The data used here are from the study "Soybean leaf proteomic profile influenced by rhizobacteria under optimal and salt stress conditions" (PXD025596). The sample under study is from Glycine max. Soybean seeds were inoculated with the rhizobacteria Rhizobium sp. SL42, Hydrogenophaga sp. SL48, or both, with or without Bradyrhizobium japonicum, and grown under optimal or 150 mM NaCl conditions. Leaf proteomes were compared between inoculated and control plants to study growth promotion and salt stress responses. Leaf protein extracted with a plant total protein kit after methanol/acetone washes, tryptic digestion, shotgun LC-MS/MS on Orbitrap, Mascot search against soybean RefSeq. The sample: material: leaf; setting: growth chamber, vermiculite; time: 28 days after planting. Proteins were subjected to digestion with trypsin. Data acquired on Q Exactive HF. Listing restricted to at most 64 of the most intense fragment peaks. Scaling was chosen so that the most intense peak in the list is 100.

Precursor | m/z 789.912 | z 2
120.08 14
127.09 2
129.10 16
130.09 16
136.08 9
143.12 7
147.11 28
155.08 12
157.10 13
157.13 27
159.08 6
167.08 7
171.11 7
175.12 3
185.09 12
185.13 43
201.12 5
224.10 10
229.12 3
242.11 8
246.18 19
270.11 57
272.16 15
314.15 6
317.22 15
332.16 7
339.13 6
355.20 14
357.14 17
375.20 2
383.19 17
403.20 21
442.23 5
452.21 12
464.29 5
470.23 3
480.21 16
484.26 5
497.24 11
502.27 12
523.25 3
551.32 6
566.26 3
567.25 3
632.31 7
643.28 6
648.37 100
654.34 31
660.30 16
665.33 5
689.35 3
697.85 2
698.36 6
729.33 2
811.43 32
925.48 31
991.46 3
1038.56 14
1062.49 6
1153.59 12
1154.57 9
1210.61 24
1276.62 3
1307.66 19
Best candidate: LASPGDLNYPSFAVK (confident, 99%)
Modified residues: none
Chemical formula: C73H111N17O22
Calculated mass: 1577.8090 Da
Backbone bonds with an ion: 13 of 14
Residues whose order the peaks leave open: L1-A2
Assignments: y6 648.37 | PGD internal 270.11 | b2 185.13 | y7 811.43 | y8 925.48 | y1 147.11 | a2 157.13 | y11 1210.61 | PSFA internal 403.20 | y2 246.18 | y12 1307.66 | SPGD internal 357.14 | PGDL internal 383.19 | y1-H2O 129.10 | PGDLNY internal 660.30 | y1-NH3 130.09 | y3 317.22 | b3 272.16 | Imm-F 120.08 | y9 1038.56 | SP-CO internal 157.10 | PSFAV internal 502.27 | SP internal 185.09 | PG internal 155.08 | y10 1153.59 | PGDLN internal 497.24 | SPG-H2O internal 224.10 | Imm-Y 136.08 | SPG internal 242.11 | AV internal 171.11 | SP-H2O internal 167.08 | AV-CO internal 143.12 | PSF internal 332.16 | AS internal 159.08 | y5 551.32 | PSF-H2O internal 314.15 | y4 464.29 | DL-CO internal 201.12 | DL internal 229.12 | b6-H2O 523.25 | y13 2+ 697.85 | PG-CO internal 127.09